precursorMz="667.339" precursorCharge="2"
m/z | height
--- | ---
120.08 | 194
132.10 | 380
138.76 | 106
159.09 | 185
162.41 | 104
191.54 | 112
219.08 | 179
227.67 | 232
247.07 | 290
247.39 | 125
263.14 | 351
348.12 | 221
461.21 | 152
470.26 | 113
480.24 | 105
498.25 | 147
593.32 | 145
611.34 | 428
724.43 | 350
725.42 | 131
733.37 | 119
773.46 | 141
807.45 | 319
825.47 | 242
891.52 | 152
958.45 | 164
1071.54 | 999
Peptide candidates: {"IPEGTILTMDML": 0.99}
Mods: none; Calculated mass: 1332.6669 Da; Bonds covered: 6 of 11; Organism: Homo sapiens; Observed mass: 1332.663 Da; Residues the ladder does not order: I1-T5, M9-D10
Peak annotations:
1071.54: b10
611.34: b6
132.10: y1
263.14: y2
724.43: b7
807.45: b8-H2O
247.07: int MD
825.47: b8
348.12: int TMD
219.08: int MD-CO
498.25: b5
593.32: b6-H2O
470.26: a5
480.24: b5-H2O

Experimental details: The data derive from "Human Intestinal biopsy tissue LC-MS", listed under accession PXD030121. Source organism: Homo sapiens. The sample: material: colon biopsy tissue; clinical group: severe ulcerative colitis; treatment: none (no infliximab history). The protein sample was treated with trypsin for digestion. MS2 spectra: HCD, acquired on Orbitrap Exploris 480.